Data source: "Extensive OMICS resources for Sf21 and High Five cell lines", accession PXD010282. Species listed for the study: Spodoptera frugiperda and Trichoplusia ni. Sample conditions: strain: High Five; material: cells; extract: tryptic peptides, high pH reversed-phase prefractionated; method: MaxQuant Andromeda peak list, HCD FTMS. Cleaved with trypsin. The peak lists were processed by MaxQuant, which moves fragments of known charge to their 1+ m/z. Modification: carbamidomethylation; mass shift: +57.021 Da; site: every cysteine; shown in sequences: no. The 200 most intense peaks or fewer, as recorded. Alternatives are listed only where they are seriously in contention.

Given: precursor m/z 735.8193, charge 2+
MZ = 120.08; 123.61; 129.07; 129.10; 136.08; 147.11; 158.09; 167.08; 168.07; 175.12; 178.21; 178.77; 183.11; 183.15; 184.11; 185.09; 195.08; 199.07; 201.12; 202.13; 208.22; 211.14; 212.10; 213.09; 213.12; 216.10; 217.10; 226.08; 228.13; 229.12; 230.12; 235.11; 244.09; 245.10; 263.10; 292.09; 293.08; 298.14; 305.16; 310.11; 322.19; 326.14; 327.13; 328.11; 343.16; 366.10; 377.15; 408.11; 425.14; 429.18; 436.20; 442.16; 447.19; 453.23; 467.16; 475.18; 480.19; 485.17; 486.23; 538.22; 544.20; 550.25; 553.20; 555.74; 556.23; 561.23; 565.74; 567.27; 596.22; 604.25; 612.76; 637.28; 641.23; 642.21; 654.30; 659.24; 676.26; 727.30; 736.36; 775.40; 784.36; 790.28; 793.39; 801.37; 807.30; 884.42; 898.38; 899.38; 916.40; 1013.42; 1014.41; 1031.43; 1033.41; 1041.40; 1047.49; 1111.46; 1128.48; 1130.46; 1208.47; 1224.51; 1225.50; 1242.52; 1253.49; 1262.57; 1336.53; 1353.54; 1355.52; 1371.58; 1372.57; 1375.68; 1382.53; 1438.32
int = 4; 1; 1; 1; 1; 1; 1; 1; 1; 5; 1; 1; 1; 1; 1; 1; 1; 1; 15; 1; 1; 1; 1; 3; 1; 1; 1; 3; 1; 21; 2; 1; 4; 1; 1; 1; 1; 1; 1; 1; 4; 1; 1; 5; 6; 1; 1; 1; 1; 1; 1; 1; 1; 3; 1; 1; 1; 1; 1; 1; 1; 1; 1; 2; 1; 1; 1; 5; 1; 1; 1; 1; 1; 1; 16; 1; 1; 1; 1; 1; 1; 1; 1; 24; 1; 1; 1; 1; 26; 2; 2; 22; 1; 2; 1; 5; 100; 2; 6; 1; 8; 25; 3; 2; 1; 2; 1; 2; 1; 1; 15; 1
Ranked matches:
#1 VENPDDFSNMFR, probability 99%
Modified residues: none | Monoisotopic mass: 1469.6245 Da | Share of listed intensity explained: 83% | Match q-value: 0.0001 | Measured neutral mass: 1469.624 Da
Annotated peaks:
120.08	Imm-F
158.09	y1-NH3
175.12	y1
184.11	int. NP-CO
185.09	int. PD-CO
201.12	a2
202.13	a2 M+1
212.10	int. NP
213.09	int. PD
216.10	int. EN-CO
217.10	int. FS-H2O
226.08	int. EN-H2O
229.12	b2
230.12	b2 M+1
235.11	int. FS
244.09	int. EN
245.10	int. EN M+1
263.10	int. DF
305.16	y2-NH3
322.19	y2
326.14	b3-NH3
327.13	int. NPD
328.11	int. PDD
343.16	b3
436.20	y3-NH3
442.16	int. NPDD
453.23	y3
475.18	int. PDDF
480.19	int. FSNM
538.22	b5-NH3
555.74	y9-H2O++
567.27	y4
612.76	y10-H2O++
637.28	y5-NH3
654.30	y5
676.26	int. PDDFSN
727.30	precursor-NH3++
801.37	y6
898.38	y7-H2O
916.40	y7
1013.42	y8-H2O
1031.43	y8
1111.46	y9-NH3
1128.48	y9
1224.51	y10-H2O
1225.50	y10-NH3
1242.52	y10